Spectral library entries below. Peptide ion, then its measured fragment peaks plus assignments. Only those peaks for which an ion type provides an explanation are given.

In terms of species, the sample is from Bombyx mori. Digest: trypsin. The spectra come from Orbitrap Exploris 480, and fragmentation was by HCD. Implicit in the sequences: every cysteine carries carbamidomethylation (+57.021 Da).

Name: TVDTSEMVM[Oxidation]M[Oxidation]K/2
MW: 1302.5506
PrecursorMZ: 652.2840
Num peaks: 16
173.13 100 a2
201.12 21 b2
294.15 5 y2
316.15 8 b3
377.19 8 y3-CH4SO
441.18 10 y3
540.25 7 y4
607.30 6 y5-CH4SO
671.29 7 y5
800.33 3 y6
823.37 7 y7-CH4SO
887.37 8 y7
924.42 6 y8-CH4SO
988.41 4 y8
1039.45 24 y9-CH4SO
1103.44 14 y9
Match confidence: 99%

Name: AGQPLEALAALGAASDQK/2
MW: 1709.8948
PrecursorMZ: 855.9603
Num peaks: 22
257.13 36 b3
258.15 17 y2-NH3
275.17 23 y2
340.19 47 internal-PLE
411.22 56 internal-PLEA
477.23 27 y4
524.31 19 internal-PLEAL
548.27 27 y5
595.35 21 internal-PLEALA
596.30 14 b6
619.31 15 y6
667.35 15 b7
676.33 81 y7
789.42 53 y8
846.96 19 prec-H2O++
860.45 69 y9
931.49 100 y10
1044.58 53 y11
1115.61 57 y12
1244.65 53 y13
1357.73 18 y14
1454.79 56 y15
Match confidence: 99%

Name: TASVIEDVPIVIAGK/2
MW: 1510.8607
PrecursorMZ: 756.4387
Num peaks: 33
173.09 60 b2
183.15 18 internal-PI-CO
185.17 11 internal-VI-CO
187.11 22 y2-NH3
197.13 6 internal-VP
204.14 15 y2
211.14 19 internal-PI
213.16 10 internal-VI
242.11 100 b3-H2O
260.13 54 b3
275.17 32 y3
282.18 7 internal-SVI-H2O
300.19 7 internal-SVI
310.21 32 internal-VPI
331.20 16 a4
341.18 73 b4-H2O
358.16 16 internal-IED
359.19 24 b4
388.26 30 y4
423.30 16 internal-PIVI
429.24 8 internal-SVIE
454.27 8 b5-H2O
457.23 10 internal-VIED
487.33 24 y5
494.34 13 internal-PIVIA
697.46 89 y7
796.53 22 y8
911.56 41 y9
1022.60 8 y10-H2O
1040.60 80 y10
1153.69 66 y11
1252.76 8 y12
1339.78 8 y13
Match confidence: 99%